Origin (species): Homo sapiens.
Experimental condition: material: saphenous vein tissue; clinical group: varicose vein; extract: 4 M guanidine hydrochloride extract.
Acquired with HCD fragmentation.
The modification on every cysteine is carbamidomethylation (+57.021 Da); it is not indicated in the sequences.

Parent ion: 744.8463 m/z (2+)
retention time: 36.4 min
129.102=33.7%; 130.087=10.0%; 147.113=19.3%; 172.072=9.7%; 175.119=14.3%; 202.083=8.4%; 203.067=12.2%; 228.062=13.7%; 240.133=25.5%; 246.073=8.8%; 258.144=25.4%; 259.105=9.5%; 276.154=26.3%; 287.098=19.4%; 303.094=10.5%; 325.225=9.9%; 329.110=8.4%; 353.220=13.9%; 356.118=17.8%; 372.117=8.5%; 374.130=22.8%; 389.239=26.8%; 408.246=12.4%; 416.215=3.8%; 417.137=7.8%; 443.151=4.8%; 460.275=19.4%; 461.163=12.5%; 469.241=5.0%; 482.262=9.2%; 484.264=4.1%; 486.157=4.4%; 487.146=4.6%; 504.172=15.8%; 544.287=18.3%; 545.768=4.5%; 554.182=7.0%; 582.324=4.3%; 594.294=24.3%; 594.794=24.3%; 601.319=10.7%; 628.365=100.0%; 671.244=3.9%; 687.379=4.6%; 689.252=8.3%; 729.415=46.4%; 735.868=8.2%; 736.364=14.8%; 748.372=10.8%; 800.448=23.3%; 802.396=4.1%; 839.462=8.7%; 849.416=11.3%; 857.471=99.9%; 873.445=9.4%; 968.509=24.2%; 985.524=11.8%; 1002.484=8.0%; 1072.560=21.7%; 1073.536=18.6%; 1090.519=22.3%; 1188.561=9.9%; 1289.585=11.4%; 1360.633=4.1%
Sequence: [+43.0058]-SDGNSQGATPAAIEK - strong, 90%
Chemical formula: C59H97N19O26
Bonds covered: 12 of 14
Taxon: Homo sapiens
Precursor neutral mass: 1487.678 Da
Order not fixed by the main ion series: S1-D2, P10-A11
Fragment assignments:
mz,ion
129.10,y1-H2O
130.09,y1-NH3
147.11,y1
172.07,GN internal
202.08,NS internal
228.06,b2-H2O
240.13,PAA internal
246.07,b2
258.14,y2-H2O
259.11,GNS internal
276.15,y2
287.10,DGN internal
303.09,b3
353.22,PAAI internal
374.13,DGNS internal
389.24,y3
417.14,b4
460.28,y4
482.26,PAAIE internal
484.26,y10-H2O(2+)
486.16,b5-H2O
487.15,b5-NH3
504.17,b5
628.37,y6
671.24,b7-H2O
689.25,b7
729.42,y7
800.45,y8
839.46,y9-H2O
857.47,y9
968.51,y10-NH3
985.52,y10
1072.56,y11